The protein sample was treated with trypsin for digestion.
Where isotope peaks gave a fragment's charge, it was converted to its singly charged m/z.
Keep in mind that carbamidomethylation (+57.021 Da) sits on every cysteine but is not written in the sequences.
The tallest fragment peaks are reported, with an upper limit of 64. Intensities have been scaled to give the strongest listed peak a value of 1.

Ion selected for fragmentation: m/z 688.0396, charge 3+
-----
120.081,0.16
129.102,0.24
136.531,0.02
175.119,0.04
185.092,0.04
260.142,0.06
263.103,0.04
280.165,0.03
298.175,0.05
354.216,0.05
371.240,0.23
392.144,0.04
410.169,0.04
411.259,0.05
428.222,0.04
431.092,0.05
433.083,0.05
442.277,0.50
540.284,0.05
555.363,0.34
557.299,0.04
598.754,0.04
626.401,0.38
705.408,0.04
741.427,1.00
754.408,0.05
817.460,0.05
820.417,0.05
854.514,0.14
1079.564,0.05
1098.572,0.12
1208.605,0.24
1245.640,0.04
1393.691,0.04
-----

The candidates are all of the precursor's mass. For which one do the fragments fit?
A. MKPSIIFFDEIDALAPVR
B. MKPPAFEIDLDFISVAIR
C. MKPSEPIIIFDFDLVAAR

Answer A: MKPSIIFFDEIDALAPVR. b and y ion matches: 14 for A, 2 for B and 2 for C.

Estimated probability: 98%
Interpreted peaks:
| m/z | ion |
|---|---|
| 741.427 | y(7) |
| 442.277 | y(4) |
| 626.401 | y(6) |
| 555.363 | y(5) |
| 1208.605 | b(10) |
| 371.240 | y(3) |
| 120.081 | immonium F |
| 854.514 | y(8) |
| 1098.572 | y(10) |
| 260.142 | b(2) |
| 354.216 | y(3)-NH3 |
| 1079.564 | b(9) |
| 411.259 | internal-PSII |
| 540.284 | b(9)^2 |
| 298.175 | internal-PSI |
| 817.460 | b(7) |
| 185.092 | internal-PS |
| 175.119 | y(1) |
| 263.103 | internal-FD |
| 1245.640 | y(11) |
| 392.144 | internal-FDE |
| 410.169 | internal-FFD |
| 280.165 | internal-PSI-H2O |